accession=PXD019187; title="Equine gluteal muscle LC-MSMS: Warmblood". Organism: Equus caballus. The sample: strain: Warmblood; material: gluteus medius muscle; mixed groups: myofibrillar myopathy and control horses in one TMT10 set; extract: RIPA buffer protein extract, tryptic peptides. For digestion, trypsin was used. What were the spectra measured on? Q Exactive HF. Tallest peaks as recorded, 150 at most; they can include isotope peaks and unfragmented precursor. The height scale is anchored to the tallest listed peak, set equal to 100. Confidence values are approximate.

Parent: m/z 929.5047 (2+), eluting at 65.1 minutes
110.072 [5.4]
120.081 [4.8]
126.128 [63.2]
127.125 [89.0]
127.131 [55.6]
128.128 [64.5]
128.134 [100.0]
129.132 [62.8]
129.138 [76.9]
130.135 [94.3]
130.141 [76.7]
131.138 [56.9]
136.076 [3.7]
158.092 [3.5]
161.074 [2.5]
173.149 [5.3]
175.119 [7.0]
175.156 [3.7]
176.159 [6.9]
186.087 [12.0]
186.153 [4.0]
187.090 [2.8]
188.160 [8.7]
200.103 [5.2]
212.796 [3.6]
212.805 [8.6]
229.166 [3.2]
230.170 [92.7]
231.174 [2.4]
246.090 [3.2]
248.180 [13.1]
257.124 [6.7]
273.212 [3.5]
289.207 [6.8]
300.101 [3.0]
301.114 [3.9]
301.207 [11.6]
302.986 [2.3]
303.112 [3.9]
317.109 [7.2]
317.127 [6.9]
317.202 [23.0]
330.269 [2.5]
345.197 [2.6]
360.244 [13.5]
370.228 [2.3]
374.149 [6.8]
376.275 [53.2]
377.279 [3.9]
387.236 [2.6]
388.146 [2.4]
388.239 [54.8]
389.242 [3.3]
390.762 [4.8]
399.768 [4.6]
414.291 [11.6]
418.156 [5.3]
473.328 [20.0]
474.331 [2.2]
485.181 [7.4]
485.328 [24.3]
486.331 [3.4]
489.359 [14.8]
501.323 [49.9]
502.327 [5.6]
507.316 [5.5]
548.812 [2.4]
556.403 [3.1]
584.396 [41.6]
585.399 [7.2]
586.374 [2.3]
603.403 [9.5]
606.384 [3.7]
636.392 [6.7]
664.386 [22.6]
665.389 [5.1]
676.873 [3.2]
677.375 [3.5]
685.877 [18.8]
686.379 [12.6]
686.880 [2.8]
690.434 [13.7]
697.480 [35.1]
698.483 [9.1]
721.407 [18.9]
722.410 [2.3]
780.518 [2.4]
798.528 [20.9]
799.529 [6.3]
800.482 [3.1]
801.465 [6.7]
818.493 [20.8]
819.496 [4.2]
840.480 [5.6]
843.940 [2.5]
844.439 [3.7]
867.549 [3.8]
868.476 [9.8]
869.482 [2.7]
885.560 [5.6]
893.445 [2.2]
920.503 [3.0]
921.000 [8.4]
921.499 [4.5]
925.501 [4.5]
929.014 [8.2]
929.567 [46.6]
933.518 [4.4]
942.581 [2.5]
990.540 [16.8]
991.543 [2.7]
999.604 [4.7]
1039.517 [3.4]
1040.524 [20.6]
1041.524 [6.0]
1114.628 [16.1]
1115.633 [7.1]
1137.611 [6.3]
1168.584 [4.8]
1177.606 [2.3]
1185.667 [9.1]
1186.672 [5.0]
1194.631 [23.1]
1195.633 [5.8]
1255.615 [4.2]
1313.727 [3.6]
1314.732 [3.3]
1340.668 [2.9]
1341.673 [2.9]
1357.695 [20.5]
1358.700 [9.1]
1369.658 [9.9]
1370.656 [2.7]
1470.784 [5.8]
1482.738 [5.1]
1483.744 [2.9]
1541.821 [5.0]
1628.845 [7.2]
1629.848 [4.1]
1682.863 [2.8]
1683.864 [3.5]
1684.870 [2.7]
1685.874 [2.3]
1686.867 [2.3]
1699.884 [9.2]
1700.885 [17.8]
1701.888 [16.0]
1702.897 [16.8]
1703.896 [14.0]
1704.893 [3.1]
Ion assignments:
* 376.275 = y1
* 489.359 = y2
* 603.403 = y3
* 690.434 = y4
* 818.493 = y5
* 933.518 = y6
* 990.540 = y7
* 1137.611 = y8
* 1194.631 = y9
* 1357.695 = y10
* 1470.784 = y11
* 1541.821 = y12
* 317.202 = b1
* 388.239 = b2
* 501.323 = b3
* 664.386 = b4
* 721.407 = b5
* 868.476 = b6
* 925.501 = b7
* 1040.524 = b8
* 1168.584 = b9
* 1255.615 = b10
* 1369.658 = b11
* 1482.738 = b12
* 585.399 = y3-H2O
* 586.374 = y3-NH3
* 800.482 = y5-H2O
* 801.465 = y5-NH3
* 1177.606 = y9-NH3
* 1340.668 = y10-NH3
* 370.228 = b2-H2O
* 289.207 = a1
* 360.244 = a2
* 473.328 = a3
* 636.392 = a4
* 840.480 = a6
* 1341.673 = a11
* 920.503 = p-H2O++
* 921.000 = p-NH3++
* 301.114 = int(GDQ)
* 388.146 = int(GDQS)
* 120.081 = imm F
* 136.076 = imm Y
* 230.170 = cleaved tag
* 126.128 = tag reporter
* 127.125 = tag reporter
* 127.131 = tag reporter
* 128.128 = tag reporter
* 128.134 = tag reporter
* 129.132 = tag reporter
* 129.138 = tag reporter
* 130.135 = tag reporter
* 130.141 = tag reporter
* 131.138 = tag reporter
* 231.174 = cleaved tag iso1
* 377.279 = y1 iso1
* 389.242 = b2 iso1
* 474.331 = a3 iso1
* 502.327 = b3 iso1
* 665.389 = b4 iso1
* 722.410 = b5 iso1
* 819.496 = y5 iso1
* 869.482 = b6 iso1
* 921.499 = p-NH3++ iso1
* 991.543 = y7 iso1
* 1041.524 = b8 iso1
* 1195.633 = y9 iso1
* 1358.700 = y10 iso1
* 1370.656 = b11 iso1
* 1483.744 = b12 iso1
Best hit: [TMT6plex]-SAIYGFGDQSNLK[TMT6plex]
Chance of being right: 99%
Close rivals: none
Molecular formula: C78[13C]8H134N18[15N]2O25
Precursor mass error: -4.8 ppm
Observed mass: 1856.995 Da